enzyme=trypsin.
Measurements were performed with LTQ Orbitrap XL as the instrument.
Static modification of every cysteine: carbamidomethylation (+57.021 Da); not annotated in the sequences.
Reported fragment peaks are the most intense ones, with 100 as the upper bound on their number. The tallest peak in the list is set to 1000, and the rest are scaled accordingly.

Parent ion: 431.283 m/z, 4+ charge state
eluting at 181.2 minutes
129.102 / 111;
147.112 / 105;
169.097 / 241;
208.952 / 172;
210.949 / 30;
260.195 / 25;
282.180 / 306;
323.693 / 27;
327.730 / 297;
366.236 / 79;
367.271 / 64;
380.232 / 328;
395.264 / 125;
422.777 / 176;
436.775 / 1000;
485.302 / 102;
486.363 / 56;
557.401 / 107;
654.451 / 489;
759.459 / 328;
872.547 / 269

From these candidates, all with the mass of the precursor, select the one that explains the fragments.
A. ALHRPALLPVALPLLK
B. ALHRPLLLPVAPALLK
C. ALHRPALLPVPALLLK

The answer is ALHRPALLPVPALLLK, option C. Compare the matched b and y ions: 10 for A, 2 for B and 12 for C.

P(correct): 0.99
Identified fragments: {"436.775": "b8++", "654.451": "y6", "759.459": "b7", "380.232": "b7++", "282.180": "internal PAL", "327.730": "y6++", "872.547": "b8", "169.097": "internal PA", "395.264": "internal PALL", "129.102": "y1-H2O", "557.401": "y5", "147.112": "y1", "485.302": "b9++", "486.363": "y4", "323.693": "b6++", "260.195": "y2"}